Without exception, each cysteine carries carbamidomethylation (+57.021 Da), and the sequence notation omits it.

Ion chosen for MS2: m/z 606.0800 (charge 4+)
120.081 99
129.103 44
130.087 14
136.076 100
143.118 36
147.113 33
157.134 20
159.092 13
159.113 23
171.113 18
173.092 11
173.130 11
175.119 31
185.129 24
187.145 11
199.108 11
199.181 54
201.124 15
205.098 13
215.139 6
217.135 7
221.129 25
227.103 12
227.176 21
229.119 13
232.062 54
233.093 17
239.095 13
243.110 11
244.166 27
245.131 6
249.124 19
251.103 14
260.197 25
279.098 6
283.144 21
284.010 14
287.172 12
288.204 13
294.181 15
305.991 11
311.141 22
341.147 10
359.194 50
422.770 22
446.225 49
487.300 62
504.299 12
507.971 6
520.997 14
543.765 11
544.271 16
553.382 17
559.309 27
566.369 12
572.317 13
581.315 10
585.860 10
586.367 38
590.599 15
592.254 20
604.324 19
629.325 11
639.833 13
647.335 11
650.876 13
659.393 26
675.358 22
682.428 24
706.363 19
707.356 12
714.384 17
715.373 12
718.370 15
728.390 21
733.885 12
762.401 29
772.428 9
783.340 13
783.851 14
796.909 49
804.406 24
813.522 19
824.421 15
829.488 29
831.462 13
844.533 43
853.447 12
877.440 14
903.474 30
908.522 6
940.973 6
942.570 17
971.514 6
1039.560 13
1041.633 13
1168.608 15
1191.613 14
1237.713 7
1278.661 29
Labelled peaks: imm. F at 120.08 | y1-H2O at 129.10 | y1-NH3 at 130.09 | y1 at 147.11 | internal PEN at 341.15 | y3 at 359.19 | y4 at 446.23 | y10-NH3++ at 543.77 | y10-NH3++ 13C at 544.27 | b5 at 553.38 | y5 at 559.31 | b15+++ at 572.32 | b10++ at 585.86 | b11-NH3++ at 650.88 | b11++ at 659.39 | b6 at 682.43 | y6 at 706.36 | b13++ at 772.43 | b7 at 829.49 | y8 at 877.44
Candidate: GRLIIEFKVNFPENGFLSPDK at M+1 (prob. 0.85); or GRLIIEFKVNFPEN[Deamidated]GFLSPDK (prob. 0.05)
Mods: none
Formula: C113H174N28O31
Order taken from the database: G1-I5, K8-N10, P12-E13, N14-G15, P19-D20

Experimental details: Sample: Homo sapiens. Proteins were cut into peptides with trypsin. The method of fragmentation was HCD.